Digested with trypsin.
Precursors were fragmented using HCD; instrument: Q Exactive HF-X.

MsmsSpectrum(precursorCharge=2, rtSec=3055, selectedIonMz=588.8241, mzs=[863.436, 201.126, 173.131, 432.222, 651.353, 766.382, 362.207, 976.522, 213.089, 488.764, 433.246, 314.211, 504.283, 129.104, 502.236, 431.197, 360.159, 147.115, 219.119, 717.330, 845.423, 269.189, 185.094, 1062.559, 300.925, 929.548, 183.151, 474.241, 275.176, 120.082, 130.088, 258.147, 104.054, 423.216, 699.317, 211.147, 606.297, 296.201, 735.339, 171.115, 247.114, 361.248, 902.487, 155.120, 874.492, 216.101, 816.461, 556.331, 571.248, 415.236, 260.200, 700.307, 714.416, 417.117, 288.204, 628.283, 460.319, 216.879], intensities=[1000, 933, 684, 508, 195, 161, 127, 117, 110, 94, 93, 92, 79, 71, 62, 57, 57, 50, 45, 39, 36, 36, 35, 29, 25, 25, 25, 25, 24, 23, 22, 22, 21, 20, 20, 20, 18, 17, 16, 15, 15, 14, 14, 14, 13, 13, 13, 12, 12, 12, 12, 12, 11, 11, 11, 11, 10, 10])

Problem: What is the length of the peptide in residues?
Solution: The peptide is 11 residues long.

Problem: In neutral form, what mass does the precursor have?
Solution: Using (m/z − 1.00728) × 2, the mass is 1175.634 Da.

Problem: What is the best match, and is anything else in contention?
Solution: SLLPDFAASQK
Estimated probability: 0.99

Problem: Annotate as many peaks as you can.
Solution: 120.082 [imm(F)], 129.104 [y1-H2O], 130.088 [y1-NH3], 147.115 [y1], 173.131 [a2], 183.151 [internal LP-CO], 185.094 [internal PD-CO], 201.126 [b2], 211.147 [internal LP], 213.089 [internal PD], 216.101 [internal SQ], 258.147 [y2-NH3], 275.176 [y2], 296.201 [b3-H2O], 314.211 [b3], 360.159 [internal PDF], 362.207 [y3], 415.236 [y4-H2O], 423.216 [y8-H2O^2+], 431.197 [internal PDFA], 432.222 [y8^2+], 433.246 [y4], 488.764 [y9^2+], 502.236 [internal PDFAA], 504.283 [y5], 651.353 [y6], 766.382 [y7], 845.423 [y8-H2O], 863.436 [y8], 976.522 [y9]

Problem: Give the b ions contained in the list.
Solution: b2 and b3.

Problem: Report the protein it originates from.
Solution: HD domain-containing protein (KII88_01780, A0AB35FXA0, Leuconostoc gelidum), residues 206 to 216 (shared; other genes: 1).